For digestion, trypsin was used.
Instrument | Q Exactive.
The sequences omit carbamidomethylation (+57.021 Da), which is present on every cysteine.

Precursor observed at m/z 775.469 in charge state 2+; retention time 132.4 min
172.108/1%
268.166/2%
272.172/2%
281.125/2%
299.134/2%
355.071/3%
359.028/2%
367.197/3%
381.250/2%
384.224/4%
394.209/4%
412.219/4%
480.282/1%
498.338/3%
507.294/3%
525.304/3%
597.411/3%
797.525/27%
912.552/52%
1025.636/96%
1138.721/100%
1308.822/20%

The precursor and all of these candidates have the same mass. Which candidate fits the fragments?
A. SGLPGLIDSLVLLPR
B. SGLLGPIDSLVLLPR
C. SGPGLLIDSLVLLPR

The answer is C, SGPGLLIDSLVLLPR.

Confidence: 0.99
What each peak is: y2 +PR (272.172) | y4 +LL (498.338) | y5 +V (597.411) | y7 +SL (797.525) | y8 +D (912.552) | y9 +I (1025.636) | y10 +L (1138.721) | y12 +GL (1308.822) | b4 (299.134) | b5 +L (412.219) | b6 +L (525.304) | b4-H2O (281.125) | b5-H2O (394.209) | b6-H2O (507.294) | a5 (384.224) | internal PGL (268.166) | internal PGLL (381.250)